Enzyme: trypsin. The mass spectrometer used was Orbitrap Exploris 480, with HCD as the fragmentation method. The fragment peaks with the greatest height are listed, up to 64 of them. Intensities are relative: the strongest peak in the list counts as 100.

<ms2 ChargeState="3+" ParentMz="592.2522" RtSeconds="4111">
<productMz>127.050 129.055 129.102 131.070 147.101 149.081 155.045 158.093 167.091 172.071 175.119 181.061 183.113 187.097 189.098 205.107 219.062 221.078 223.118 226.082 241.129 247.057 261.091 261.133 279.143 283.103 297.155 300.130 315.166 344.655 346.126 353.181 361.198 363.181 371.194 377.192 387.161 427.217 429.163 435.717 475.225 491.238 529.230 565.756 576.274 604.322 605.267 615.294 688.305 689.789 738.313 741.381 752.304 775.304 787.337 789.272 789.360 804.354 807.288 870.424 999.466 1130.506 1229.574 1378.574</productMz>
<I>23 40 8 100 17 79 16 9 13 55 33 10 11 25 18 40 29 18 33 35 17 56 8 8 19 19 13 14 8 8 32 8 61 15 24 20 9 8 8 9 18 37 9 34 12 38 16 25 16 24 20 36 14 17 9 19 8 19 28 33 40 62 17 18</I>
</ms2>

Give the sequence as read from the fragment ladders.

Precursor record: m/z 592.2522 | charge 3+ | neutral mass 1773.735 Da.

The y series is read from the C-terminus and starts from water plus a proton (19.018):
y1 175.119: +156.101 = R
y3 363.181: +188.062 = a gap, perhaps G + M, or S + T
y4 491.238: +128.057 = Q
y5 604.322: +113.084 = L/I
y6 741.381: +137.059 = H
y7 870.424: +129.043 = E
y8 999.466: +129.042 = E
y9 1130.506: +131.040 = M
y10 1229.574: +99.068 = V
y11 1378.574: +149.000 = C(+45.99)
Beyond the last y ion, up to the whole peptide (MH+): 396.17 = an unread stretch

The b series is read from the N-terminus and starts from a proton (1.007):
b2 172.071: +171.064 = a gap, perhaps G + N
b3 300.130: +128.059 = Q

The complement of y 1378.574 lies 97.05 from b 300.130: P

From these steps alone: {171.064}QPC[Methylthio]VMEEHLQ{188.062}R. Each L may be isoleucine.

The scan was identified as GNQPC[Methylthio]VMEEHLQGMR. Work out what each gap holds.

171.064: GN, 171.064 by calculation
188.062: GM, 188.062 by calculation
Total: 1773.742 Da calculated, 1773.735 Da from the precursor.

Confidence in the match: very high, 99%
Ion assignments:
- 175.119: y1
- 363.181: y3
- 491.238: y4
- 604.322: y5
- 741.381: y6
- 371.194: y6(2+)
- 870.424: y7
- 435.717: y7(2+)
- 999.466: y8
- 1130.506: y9
- 565.756: y9(2+)
- 1229.574: y10
- 615.294: y10(2+)
- 1378.574: y11
- 689.789: y11(2+)
- 738.313: y12(2+)
- 172.071: b2
- 300.130: b3
- 158.093: y1-17
- 155.045: b2-17
- 283.103: b3-17
- 346.126: internal-PC[Methylthio]V